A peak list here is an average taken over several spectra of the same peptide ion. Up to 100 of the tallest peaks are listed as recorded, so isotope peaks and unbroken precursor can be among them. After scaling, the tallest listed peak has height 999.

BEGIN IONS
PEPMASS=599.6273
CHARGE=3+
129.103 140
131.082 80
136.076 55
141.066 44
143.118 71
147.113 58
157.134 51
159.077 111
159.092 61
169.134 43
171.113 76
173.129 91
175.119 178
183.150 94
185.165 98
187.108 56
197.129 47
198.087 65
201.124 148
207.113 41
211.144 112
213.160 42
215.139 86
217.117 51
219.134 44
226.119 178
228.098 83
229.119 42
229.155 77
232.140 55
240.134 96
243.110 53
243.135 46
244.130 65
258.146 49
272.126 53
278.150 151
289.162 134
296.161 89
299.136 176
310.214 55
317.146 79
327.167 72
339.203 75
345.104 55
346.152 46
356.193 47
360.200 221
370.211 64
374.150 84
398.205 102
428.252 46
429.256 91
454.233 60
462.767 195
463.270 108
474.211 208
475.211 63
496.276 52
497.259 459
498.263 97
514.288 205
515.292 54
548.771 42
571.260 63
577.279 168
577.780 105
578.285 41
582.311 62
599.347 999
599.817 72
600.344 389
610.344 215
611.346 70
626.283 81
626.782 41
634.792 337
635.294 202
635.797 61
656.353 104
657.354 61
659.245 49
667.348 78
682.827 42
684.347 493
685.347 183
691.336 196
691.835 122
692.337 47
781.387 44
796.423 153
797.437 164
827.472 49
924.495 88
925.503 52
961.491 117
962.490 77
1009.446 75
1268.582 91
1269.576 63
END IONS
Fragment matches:
- y1 +R, 175.12
- y2 +G, 232.14
- y3 +G, 289.16
- y4 +A, 360.20
- y5 +H, 497.26
- y6 +I, 610.34
- y7 +W, 796.42
- y10(2+) +GDQ, 548.77
- y11(2+) +G, 577.28
- y12 +N(deam), 1268.58
- y12(2+), 634.79
- y13(2+) +L, 691.34
- b2 +AS, 159.08
- b4 +GT, 317.15
- y8-NH3(2+), 454.23
- y12-NH3(2+), 626.28
- y13-NH3(2+), 682.83
- b2-H2O, 141.07
- b3-H2O, 198.09
- b4-H2O, 299.14
- b5-H2O, 398.21
- a2, 131.08
- internal GTV-H2O, 240.13
- internal GTV, 258.15
- internal N(deam)GGD, 345.10
- imm. W, 159.09
- y5 isotope, 498.26
- y11(2+) isotope, 577.78
- y11(2+) 2nd isotope, 578.29
- y6 isotope, 611.35
- y12-NH3(2+) isotope, 626.78
- y12(2+) isotope, 635.29
- y12(2+) 2nd isotope, 635.80
- y13(2+) isotope, 691.84
- y13(2+) 2nd isotope, 692.34
- y12 isotope, 1269.58
Assignment: ASGTVLN(deam)GGDQWIHAGGR (near certain, 99%)
Share of listed intensity explained: 38%

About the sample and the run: Sample: Escherichia coli. Fragmentation mode: HCD.